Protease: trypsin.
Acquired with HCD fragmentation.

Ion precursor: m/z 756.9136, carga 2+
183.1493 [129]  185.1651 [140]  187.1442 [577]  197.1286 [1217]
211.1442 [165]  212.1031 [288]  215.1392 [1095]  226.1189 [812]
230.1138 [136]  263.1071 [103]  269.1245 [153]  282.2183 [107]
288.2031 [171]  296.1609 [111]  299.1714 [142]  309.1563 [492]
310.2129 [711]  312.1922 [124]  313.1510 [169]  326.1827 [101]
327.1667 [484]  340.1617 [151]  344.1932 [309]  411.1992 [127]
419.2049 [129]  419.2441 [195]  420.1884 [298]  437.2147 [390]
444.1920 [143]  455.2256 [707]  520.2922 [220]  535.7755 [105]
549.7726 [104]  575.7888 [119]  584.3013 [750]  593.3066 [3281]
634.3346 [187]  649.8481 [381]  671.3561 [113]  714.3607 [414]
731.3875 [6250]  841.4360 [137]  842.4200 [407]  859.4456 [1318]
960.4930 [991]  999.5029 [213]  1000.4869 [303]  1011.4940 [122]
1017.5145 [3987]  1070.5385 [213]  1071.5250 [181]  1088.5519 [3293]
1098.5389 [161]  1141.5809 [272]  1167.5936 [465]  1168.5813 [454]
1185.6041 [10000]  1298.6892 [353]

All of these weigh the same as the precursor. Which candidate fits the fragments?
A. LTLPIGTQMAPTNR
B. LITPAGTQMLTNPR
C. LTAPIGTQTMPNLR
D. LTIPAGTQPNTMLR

D.

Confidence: 99%
What each peak is: 1185.6041 y11, 731.3875 y6, 1017.5145 y9, 1088.5519 y10, 593.3066 y11++, 859.4456 y7, 197.1286 b2-H2O, 215.1392 b2, 960.4930 y8, 226.1189 int. QP, 584.3013 y11-H2O++, 310.2129 b3-H2O, 455.2256 int. PAGTQ, 187.1442 a2, 309.1563 int. TQP-H2O, 327.1667 int. TQP, 1167.5936 y11-H2O, 1168.5813 y11-NH3, 714.3607 y6-NH3, 842.4200 y7-NH3, 649.8481 y12++, 1298.6892 y12, 1000.4869 y9-NH3, 212.1031 int. PN, 520.2922 y4, 1070.5385 y10-H2O, 999.5029 y9-H2O, 419.2441 y3, 634.3346 y5, 1071.5250 y10-NH3, 288.2031 y2, 313.1510 int. PNT, 211.1442 int. IP, 340.1617 int. QPN, 444.1920 int. PNTM, 841.4360 y7-H2O, 230.1138 int. TQ, 183.1493 int. IP-CO, 312.1922 int. TIP, 535.7755 y10-H2O++